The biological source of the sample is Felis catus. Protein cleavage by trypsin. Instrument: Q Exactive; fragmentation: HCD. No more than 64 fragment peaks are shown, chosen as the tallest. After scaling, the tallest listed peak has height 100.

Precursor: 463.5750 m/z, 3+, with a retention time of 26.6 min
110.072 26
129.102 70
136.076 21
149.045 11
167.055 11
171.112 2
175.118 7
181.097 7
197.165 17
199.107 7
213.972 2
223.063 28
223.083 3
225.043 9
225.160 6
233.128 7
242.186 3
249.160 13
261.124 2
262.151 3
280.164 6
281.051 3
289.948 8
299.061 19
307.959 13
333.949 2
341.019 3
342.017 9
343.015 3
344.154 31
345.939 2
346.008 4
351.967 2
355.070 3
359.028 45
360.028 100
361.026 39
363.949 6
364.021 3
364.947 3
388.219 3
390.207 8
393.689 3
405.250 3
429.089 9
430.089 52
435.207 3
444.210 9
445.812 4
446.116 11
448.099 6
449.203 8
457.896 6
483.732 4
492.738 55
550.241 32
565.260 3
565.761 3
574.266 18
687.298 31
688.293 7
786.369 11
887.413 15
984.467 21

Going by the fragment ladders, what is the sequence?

Neutral mass 1387.703 Da (precursor m/z 463.5750, 3+).

y fragments, read from the C-terminus, starting with one water and one proton (19.018):
y1 175.118: +156.100 = R
y2 262.151: +87.033 = S
y3 390.207: +128.056 = Q
y4 550.241: +160.034 = C(+57.02)
y5 687.298: +137.057 = H
y6 786.369: +99.071 = V
y7 887.413: +101.044 = T
y8 984.467: +97.054 = P
End of the y ladder to MH+: 404.24 = an unresolved gap

Stepping through the b ions from the N-terminus, beginning from a proton (1.007):
b2 242.186: +241.179 = a gap consistent with K + L/I
b3 405.250: +163.064 = Y

Putting the steps together: [gap 241.179]YPTVHC[+57.0215]QSR. This is not a full sequence.

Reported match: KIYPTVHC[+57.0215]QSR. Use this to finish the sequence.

KI accounts for the 241.179 gap (calc. 241.179).
The whole peptide comes to 1387.703 Da, against 1387.703 measured.

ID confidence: confident
Ion assignments: 492.738 [y8 2+] | 550.241 [y4] | 344.154 [y5 2+] | 687.298 [y5] | 110.072 [Imm-H] | 984.467 [y8] | 136.076 [Imm-Y] | 574.266 [y9 2+] | 887.413 [y7] | 786.369 [y6] | 444.210 [y7 2+] | 390.207 [y3] | 175.118 [y1] | 225.160 [b2-NH3] | 457.896 [precursor-NH3 3+] | 483.732 [y8-H2O 2+] | 393.689 [y6 2+] | 565.761 [y9-NH3 2+] | 388.219 [b3-NH3] | 435.207 [y7-H2O 2+] | 405.250 [b3] | 242.186 [b2] | 262.151 [y2] | 565.260 [y9-H2O 2+]